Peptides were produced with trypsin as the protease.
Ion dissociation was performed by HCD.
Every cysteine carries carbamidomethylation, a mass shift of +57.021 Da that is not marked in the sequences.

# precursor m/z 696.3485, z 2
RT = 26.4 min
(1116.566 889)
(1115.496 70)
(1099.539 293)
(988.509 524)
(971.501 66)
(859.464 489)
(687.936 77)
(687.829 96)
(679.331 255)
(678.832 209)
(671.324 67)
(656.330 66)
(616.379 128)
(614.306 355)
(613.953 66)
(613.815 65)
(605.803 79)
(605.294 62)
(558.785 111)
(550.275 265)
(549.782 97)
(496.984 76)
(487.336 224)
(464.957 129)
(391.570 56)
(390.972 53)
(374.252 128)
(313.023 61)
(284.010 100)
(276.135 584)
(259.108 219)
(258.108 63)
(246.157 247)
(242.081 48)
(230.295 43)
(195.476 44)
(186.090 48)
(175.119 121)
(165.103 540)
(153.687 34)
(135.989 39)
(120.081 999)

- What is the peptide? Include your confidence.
    FQQENEELKAR [high]

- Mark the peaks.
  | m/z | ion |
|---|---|
| 120.081 | imm F |
| 1116.566 | y9 |
| 276.135 | b2 |
| 988.509 | y8 |
| 859.464 | y7 |
| 614.306 | y10-NH3^2+ |
| 1099.539 | y9-NH3 |
| 550.275 | y9-NH3^2+ |
| 246.157 | y2 |
| 487.336 | y4 |
| 259.108 | b2-NH3 |
| 374.252 | y3 |
| 616.379 | y5 |
| 175.119 | y1 |
| 558.785 | y9^2+ |
| 549.782 | y9-H2O^2+ |
| 613.815 | y10-H2O^2+ |
| 258.108 | int QE |

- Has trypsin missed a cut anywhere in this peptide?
  The chain stayed uncut after K9, which makes 1.

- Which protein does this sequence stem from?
  Microtubule-associated tumor suppressor 1 (MTUS1, Q9ULD2), residues 1181 to 1191.